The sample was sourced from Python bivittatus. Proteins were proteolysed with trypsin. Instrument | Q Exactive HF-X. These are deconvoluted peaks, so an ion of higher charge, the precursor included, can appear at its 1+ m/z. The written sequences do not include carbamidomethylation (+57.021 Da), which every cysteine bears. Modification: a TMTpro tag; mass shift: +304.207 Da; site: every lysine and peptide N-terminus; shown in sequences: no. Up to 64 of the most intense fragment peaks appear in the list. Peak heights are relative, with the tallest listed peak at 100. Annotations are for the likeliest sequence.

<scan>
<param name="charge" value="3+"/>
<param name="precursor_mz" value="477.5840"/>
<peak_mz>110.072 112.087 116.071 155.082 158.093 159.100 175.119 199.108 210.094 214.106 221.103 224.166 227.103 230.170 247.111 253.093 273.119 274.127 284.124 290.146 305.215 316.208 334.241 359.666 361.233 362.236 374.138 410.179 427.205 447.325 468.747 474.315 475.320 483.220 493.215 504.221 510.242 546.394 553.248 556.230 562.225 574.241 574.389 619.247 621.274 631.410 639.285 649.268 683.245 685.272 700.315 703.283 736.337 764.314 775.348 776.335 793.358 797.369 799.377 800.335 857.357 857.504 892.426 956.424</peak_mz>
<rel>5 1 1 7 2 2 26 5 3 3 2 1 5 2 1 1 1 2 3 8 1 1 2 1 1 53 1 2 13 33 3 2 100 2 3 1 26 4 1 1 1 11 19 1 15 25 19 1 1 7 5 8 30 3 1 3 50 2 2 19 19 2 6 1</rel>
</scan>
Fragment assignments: 175.119 (y1 +R), 290.146 (y2 +D), 427.205 (y3 +H), 214.106 (y3 2+), 574.241 (y4 +M(ox)), 703.283 (y5 +E), 800.335 (y6 +P), 857.357 (y7 +G), 956.424 (y8 +V), 362.236 (b1 +G), 475.320 (b2 +I), 574.389 (b3 +V), 631.410 (b4 +G), 857.504 (b6 +PE), 158.093 (y1-NH3), 273.119 (y2-NH3), 410.179 (y3-NH3), 510.242 (y4-CH4SO), 556.230 (y4-H2O), 639.285 (y5-CH4SO), 685.272 (y5-H2O), 736.337 (y6-CH4SO), 793.358 (y7-CH4SO), 892.426 (y8-CH4SO), 334.241 (a1), 447.325 (a2), 546.394 (a3), 155.082 (internal GP), 199.108 (internal PE-CO), 227.103 (internal PE), 253.093 (internal HD), 284.124 (internal GPE), 374.138 (internal PEM(ox)), 110.072 (imm H), 112.087 (imm R-NH3), 305.215 (whole tag)
Best candidate: GIVGPEM(ox)HDR (prob. 99%)
Formula: C54[13C]7H100N16[15N]2O19S | Monoisotopic mass: 1429.7308 Da | Share of listed intensity explained: 89% | Bonds covered: 9 of 9 | From protein: Plectin isoform X1 (LOC103048428, A0A9F3QTW4) | Residues: 3760-3769